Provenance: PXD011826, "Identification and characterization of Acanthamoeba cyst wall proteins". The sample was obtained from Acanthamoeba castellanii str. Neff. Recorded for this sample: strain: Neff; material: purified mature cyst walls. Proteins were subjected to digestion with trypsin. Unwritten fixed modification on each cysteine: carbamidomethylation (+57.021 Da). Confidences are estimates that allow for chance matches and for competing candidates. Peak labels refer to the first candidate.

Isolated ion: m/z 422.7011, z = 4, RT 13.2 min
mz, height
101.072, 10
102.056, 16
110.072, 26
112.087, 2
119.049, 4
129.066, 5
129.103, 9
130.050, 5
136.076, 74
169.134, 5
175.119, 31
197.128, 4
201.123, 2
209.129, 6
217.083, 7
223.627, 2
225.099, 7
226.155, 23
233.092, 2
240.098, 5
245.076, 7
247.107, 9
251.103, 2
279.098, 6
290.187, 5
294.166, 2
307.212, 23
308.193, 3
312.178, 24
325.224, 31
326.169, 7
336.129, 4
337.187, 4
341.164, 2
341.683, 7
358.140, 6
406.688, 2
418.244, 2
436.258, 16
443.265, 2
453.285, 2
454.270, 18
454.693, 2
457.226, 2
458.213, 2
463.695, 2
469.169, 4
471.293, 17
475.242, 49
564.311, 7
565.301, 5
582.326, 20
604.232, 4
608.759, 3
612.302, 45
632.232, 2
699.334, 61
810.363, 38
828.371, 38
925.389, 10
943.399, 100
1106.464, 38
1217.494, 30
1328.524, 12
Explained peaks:
ion	m/z
y(1) +R	175.119
y(2) +H	312.178
y(3) +Y	475.242
y(4) +H	612.302
y(5) +S	699.334
y(6) +E	828.371
y(7) +D	943.399
y(8) +Y	1106.464
b(2) +KP	226.155
b(3) +V	325.224
b(4) +E	454.270
b(5) +Q	582.326
y(2)-H2O	294.166
y(3)-NH3	458.213
y(5)-H2O 2+	341.164
y(6)-H2O	810.363
y(7)-H2O	925.389
y(7)-NH3 2+	463.695
y(9)-NH3	1217.494
y(9)-H2O 2+	608.759
b(2)-NH3	209.129
b(3)-H2O	307.212
b(3)-NH3	308.193
b(4)-H2O	436.258
b(5)-H2O	564.311
b(5)-NH3	565.301
internal-PV-CO	169.134
internal-PV	197.128
internal-ES	217.083
internal-SH	225.099
internal-DE	245.076
internal-YD-CO	251.103
internal-YD	279.098
internal-PVE	326.169
internal-DESH	469.169
immonium Q	101.072
immonium E	102.056
immonium H	110.072
immonium R-NH3	112.087
immonium Y	136.076
Top hit: KPVEQYDESHYHR [secure]
Mass error: +0.2 ppm; Intensity explained: 87%; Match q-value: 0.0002; Protein: Ribosomal protein S10p/S20e, putative (ACA1_034550, L8HBQ3); Position in protein: 7-19; Species: Acanthamoeba castellanii; Precursor neutral mass: 1686.775 Da; Residues whose order the peaks leave open: K1-P2